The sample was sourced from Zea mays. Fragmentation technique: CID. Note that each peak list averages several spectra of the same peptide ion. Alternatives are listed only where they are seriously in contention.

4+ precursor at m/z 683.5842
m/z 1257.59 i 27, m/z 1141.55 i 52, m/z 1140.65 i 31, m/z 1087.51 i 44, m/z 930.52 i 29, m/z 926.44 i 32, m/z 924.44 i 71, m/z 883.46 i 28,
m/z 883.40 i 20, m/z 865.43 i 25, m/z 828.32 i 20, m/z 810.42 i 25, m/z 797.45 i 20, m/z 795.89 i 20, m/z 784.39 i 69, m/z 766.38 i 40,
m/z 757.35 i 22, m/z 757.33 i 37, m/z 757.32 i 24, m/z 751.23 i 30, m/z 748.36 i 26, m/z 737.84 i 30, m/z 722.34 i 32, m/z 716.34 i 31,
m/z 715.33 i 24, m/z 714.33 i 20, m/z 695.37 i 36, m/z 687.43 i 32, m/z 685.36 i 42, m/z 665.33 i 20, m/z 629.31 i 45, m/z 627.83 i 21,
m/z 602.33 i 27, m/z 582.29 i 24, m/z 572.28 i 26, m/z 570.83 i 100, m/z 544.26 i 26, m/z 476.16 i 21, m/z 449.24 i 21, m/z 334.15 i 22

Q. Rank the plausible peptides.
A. PIHTFSTVEEFWGLYNN(deam)INHPSK
Estimated confidence: very likely, 95%

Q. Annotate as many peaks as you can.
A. 924.44: y8, 784.39: b7, 1141.55: b10, 629.31: y11 2+, 1087.51: y9, 766.38: b13 2+, 695.37: y6, 722.34: y12 2+, 737.84: b12 2+, 883.46: b8, 1257.59: y11, 544.26: y9 2+, 865.43: b8-H2O, 810.42: y7, 582.29: y5, 334.15: int. FW, 757.35: b13-H2O 2+, 449.24: b4, 795.89: y13 2+, 665.33: b6-H2O

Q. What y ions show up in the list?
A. y5, y6, y7, y8, y9, y11, y12 and y13.

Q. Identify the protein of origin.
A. Eukaryotic translation initiation factor 4E-1 (eIF4E1, O81481), residues 71 to 93.